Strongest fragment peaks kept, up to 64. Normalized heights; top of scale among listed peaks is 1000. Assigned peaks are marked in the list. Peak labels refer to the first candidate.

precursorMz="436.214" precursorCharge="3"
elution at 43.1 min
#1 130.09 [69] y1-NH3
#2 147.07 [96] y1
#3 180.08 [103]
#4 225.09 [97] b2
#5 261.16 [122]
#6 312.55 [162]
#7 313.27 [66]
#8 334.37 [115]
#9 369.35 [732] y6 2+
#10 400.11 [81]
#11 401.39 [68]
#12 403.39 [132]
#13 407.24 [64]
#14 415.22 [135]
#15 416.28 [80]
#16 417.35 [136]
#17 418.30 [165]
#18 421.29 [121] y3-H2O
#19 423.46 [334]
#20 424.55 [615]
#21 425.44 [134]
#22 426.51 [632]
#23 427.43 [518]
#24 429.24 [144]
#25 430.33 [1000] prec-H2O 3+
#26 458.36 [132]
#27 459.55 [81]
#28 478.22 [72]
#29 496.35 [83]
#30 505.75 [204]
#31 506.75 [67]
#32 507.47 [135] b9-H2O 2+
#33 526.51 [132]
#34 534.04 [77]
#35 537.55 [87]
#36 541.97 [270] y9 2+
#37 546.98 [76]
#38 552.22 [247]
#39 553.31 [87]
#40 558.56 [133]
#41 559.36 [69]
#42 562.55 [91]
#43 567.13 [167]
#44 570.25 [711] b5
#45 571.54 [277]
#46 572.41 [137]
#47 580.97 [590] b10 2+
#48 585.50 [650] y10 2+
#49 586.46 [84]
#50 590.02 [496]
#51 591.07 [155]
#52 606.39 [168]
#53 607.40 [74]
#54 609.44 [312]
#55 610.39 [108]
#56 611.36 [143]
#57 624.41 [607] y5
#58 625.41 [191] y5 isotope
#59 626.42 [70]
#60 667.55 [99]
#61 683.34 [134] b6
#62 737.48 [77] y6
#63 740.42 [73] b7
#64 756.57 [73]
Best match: HSSEEIGKYEK, very high, 99%
Elemental formula: C56H87N15O21
Calculated mass: 1305.6201 Da
Explained intensity: 42%
Protein: Probable butyrate kinase (buk, Q18CK3)
Taxon: Clostridioides difficile

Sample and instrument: The sample material stems from Clostridioides difficile 630. Sample details: strain: 630Δerm; material: cells; extract: cytosolic protein fraction; medium: brain heart infusion (BHI) complex medium; time: late exponential phase; internal standard: 15N-labelled cells grown on 15N-CDCM. Enzyme used for proteolysis: trypsin. Run on LTQ Orbitrap Velos, fragmented with CID. Fragment tolerance: 0.5 m/z.